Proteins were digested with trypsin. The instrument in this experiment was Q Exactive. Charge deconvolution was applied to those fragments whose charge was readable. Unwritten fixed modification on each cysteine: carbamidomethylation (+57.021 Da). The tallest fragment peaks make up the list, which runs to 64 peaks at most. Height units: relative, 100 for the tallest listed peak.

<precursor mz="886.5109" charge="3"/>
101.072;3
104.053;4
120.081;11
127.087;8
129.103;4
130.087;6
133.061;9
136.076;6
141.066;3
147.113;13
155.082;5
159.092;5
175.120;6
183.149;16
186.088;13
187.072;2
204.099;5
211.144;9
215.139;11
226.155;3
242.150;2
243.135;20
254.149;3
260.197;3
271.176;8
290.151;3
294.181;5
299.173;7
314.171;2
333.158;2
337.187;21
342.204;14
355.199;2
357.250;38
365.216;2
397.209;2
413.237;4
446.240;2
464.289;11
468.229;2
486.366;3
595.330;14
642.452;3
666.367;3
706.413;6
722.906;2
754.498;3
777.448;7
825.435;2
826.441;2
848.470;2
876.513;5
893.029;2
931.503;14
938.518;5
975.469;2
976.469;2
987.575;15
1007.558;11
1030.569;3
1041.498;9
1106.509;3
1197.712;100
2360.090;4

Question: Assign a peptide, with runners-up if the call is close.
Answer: LEVAPPVAVMPGVTVPISEEGVLLLK
Estimated confidence: 99%

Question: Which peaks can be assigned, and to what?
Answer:
y1: 147.113
y2: 260.197
y4: 486.366
y6: 642.452
y9: 987.575
y11: 1197.712
b2: 243.135
b3: 342.204
b4: 413.237
b7: 706.413
b8: 777.448
b9: 876.513
b10: 1007.558
y1-H2O: 129.103
y1-NH3: 130.087
a2: 215.139
internal-PG-CO: 127.087
internal-PG: 155.082
internal-PI-CO: 183.149
internal-EG: 187.072
internal-PI: 211.144
internal-PGV: 254.149
internal-PPV: 294.181
internal-PGVT: 355.199
internal-VAPP: 365.216
internal-EVAP: 397.209
internal-PPVAV: 464.289
internal-PPVAVM: 595.330
immonium M: 104.053

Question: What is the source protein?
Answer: G-actin binding protein, putative (Tb04.1H19.700, Q584F2), residues 163 to 188.

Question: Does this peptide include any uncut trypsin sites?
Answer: No missed cleavages.

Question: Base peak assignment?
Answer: The peak at m/z 1197.712 is y11: the last 11 residues (PISEEGVLLLK), charge 1+.

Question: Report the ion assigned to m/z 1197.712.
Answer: m/z 1197.712: y11, the last 11 residues (PISEEGVLLLK), charge 1+.